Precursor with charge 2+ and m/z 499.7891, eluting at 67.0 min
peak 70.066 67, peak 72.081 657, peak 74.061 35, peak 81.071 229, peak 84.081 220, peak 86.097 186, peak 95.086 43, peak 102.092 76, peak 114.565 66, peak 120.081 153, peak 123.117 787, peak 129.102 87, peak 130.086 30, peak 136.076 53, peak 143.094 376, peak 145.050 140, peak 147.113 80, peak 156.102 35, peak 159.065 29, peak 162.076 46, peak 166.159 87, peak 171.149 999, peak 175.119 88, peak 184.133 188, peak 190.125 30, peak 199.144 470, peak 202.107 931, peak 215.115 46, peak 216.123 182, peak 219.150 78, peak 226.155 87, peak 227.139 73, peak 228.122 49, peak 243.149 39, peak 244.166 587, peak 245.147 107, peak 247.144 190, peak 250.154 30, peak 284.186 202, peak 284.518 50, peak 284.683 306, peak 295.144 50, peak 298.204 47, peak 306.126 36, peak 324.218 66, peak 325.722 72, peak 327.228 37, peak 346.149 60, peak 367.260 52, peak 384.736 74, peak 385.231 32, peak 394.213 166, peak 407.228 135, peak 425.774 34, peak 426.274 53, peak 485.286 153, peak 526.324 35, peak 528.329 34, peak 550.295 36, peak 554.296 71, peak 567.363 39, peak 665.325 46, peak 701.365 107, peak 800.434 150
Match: VVVFFYPK (firm)
Elemental formula: C53H75N9O10; Calculated monoisotopic mass: 997.5637 Da; Precursor mass error: -0.0 ppm; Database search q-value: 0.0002; Observed mass: 997.564 Da; Order not shown by the fragments: none
Peak labels:
imm. P: 70.07
imm. V: 72.08
imm. K-NH3: 84.08
imm. F: 120.08
y1-H2O: 129.10
y1-NH3: 130.09
imm. Y: 136.08
y1: 147.11
a2: 171.15
b2: 199.14
y2-H2O: 226.16
y2-NH3: 227.14
y2: 244.17
int. VFF: 394.21
y3: 407.23
y4: 554.30
y5: 701.37
y6: 800.43

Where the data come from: Sample species: Ectocarpus siliculosus. The sample: strain: Ec32; material: histones from isolated nuclei; extract: acid-extracted histones, SDS-PAGE gel band, protease digest. Protein cleavage by trypsin. Acquisition details: instrument Q Exactive HF-X, fragmentation HCD.